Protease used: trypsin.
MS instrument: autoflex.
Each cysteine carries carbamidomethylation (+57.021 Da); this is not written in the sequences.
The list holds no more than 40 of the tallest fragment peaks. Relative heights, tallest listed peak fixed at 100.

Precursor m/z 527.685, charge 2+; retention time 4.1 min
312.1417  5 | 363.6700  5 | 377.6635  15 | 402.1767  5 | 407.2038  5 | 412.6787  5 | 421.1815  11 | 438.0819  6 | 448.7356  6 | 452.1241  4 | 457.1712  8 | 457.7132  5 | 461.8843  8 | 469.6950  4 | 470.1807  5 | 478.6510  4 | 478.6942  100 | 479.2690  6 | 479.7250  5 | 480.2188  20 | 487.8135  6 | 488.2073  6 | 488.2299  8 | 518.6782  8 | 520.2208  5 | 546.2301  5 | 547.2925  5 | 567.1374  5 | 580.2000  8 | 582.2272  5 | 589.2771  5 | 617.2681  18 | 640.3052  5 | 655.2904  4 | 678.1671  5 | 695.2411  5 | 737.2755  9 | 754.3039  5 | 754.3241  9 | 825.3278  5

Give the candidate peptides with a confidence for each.
AMREEHS[Phospho]D
ID confidence: high
Alternative assignments: none

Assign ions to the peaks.
b6(2+) 377.6635, parent-H3PO4(2+) 478.6942, b4 488.2299, parent-H2O(2+) 518.6782, internal MREE 546.2301, y4 567.1374, b5 617.2681, y5-H2O 678.1671, y6-H3PO4 754.3039, b6 754.3241

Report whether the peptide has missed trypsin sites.
1 skipped, after R3.

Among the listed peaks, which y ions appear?
y4.